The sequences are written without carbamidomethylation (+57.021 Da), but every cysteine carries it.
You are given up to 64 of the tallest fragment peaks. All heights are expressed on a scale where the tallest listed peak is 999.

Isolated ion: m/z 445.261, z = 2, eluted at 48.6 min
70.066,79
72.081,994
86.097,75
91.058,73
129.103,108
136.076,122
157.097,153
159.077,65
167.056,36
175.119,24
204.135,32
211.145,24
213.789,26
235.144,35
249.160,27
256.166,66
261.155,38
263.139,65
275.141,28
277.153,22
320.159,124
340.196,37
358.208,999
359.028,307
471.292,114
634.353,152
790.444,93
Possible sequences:
1. VGVYIPGGK | very strong
Modifications: none
Chemical formula: C42H68N10O11
Matched intensity: 86%
Residues whose order the peaks leave open: G8-K9
Assigned peaks: 204.14: y2, 261.16: y3, 358.21: y4, 471.29: y5, 634.35: y6, 790.44: y8, 157.10: b2, 256.17: b3, 340.20: y4-H2O, 129.10: a2, 211.15: IP internal, 235.14: VY-CO internal, 249.16: YI-CO internal, 263.14: VY internal, 277.15: YI internal, 320.16: GVY internal, 70.07: immonium P, 72.08: immonium V, 86.10: immonium L/I, 136.08: immonium Y

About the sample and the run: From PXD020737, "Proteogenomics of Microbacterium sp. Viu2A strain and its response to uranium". Source organism: Microbacterium sp. The sample: strain: Viu2A. Protease used: trypsin. The mass spectrometer was Q Exactive HF.